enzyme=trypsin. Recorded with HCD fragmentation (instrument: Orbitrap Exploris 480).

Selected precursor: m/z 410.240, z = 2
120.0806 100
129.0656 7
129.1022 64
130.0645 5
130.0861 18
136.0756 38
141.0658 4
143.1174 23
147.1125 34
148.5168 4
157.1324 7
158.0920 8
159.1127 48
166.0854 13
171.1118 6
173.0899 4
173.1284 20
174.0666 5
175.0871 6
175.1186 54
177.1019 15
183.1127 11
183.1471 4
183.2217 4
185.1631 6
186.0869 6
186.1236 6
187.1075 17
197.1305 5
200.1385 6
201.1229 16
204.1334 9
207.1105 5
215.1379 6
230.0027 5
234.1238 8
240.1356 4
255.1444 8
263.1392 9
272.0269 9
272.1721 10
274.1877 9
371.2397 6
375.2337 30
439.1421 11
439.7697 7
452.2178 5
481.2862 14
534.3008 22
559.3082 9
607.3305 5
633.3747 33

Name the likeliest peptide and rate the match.
SVVYVPR
Estimated probability: 0.95

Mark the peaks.
- 175.12: y1
- 272.17: y2
- 371.24: y3
- 534.30: y4
- 633.37: y5
- 187.11: b2
- 158.09: y1-NH3
- 255.14: y2-NH3
- 159.11: a2
- 136.08: Imm-Y

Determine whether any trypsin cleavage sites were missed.
No missed cleavages.

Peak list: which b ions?
b2.

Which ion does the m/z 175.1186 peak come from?
The annotation at m/z 175.1186 is y1, which stands for the last residue (R), charge 1+.

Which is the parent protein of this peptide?
Dihydrodipicolinate reductase-like protein CRR1, chloroplastic (DAPB3, Q9FJ82), residues 131 to 137 (not unique: other genes encoding it, 4).